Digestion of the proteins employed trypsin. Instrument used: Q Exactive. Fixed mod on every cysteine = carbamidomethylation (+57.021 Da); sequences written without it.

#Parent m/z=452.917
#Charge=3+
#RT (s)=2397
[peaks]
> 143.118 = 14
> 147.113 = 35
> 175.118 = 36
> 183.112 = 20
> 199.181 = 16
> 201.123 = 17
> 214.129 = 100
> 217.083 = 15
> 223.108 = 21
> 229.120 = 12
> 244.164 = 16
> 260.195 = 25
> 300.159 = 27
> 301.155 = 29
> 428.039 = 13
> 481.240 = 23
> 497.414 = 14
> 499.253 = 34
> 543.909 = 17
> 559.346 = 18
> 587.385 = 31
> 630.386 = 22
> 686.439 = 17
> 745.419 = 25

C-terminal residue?
Residue: lysine (K).

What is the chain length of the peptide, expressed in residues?
13 residues.

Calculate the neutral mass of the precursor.
1355.729 Da. Working: subtract the proton mass 1.00728 from the m/z, then multiply by 3.

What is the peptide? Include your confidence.
KGDPTLDAGELLK
Confidence in the match: very high, 99%
Other possibilities: n/a

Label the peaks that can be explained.
147.113 is y1 | 260.195 is y2 | 559.346 is y5 | 630.386 is y6 | 745.419 is y7 | 301.155 is b3 | 499.253 is b5 | 481.240 is b5-H2O | 300.159 is int LDA

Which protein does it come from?
Alkyl hydroperoxide reductase C (ahpC, P9WQB7), residues 180 to 192.

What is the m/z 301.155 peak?
At m/z 301.155: b3, corresponding to the first 3 residues (KGD), charge 1+.